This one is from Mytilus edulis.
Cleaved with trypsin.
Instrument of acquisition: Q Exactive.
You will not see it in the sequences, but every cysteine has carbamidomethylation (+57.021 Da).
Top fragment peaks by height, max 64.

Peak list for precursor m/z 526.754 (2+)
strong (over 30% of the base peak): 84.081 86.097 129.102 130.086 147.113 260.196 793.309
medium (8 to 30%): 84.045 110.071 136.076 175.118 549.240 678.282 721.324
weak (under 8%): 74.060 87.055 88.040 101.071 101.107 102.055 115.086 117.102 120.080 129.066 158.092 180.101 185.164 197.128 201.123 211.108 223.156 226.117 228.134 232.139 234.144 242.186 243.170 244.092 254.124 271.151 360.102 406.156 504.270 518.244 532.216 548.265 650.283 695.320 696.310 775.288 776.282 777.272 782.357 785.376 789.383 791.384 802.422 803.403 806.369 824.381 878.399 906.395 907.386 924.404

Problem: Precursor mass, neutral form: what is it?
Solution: Result 1051.493 Da; calc: (m/z − 1.00728) × 2.

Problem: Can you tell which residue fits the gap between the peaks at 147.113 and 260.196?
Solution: Peak-to-peak difference 113.083; matches leucine or isoleucine (L/I), residue mass 113.084.

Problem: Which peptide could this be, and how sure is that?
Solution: NRYDEDLK [0.99]

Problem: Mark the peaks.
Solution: 793.309 -> b6; 129.102 -> y1-H2O; 147.113 -> y1; 84.081 -> imm(K-NH3); 86.097 -> imm(L/I); 260.196 -> y2; 130.086 -> y1-NH3; 549.240 -> b4; 678.282 -> b5; 136.076 -> imm(Y); 84.045 -> imm(E-H2O); 102.055 -> imm(E); 906.395 -> b7; 254.124 -> b2-NH3; 776.282 -> b6-NH3; 88.040 -> imm(D); 271.151 -> b2; 532.216 -> b4-NH3; 242.186 -> y2-H2O; 87.055 -> a1; 878.399 -> a7; 101.107 -> imm(K); 650.283 -> a5; 518.244 -> p-NH3^2; 782.357 -> y6; 360.102 -> internal-DED; 243.170 -> y2-NH3; 504.270 -> y4

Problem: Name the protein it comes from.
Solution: Adenylate cyclase type 9 (MEDL_18127, A0A8S3RER8), residues 676 to 683.

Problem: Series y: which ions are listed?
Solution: y1, y2, y4 and y6.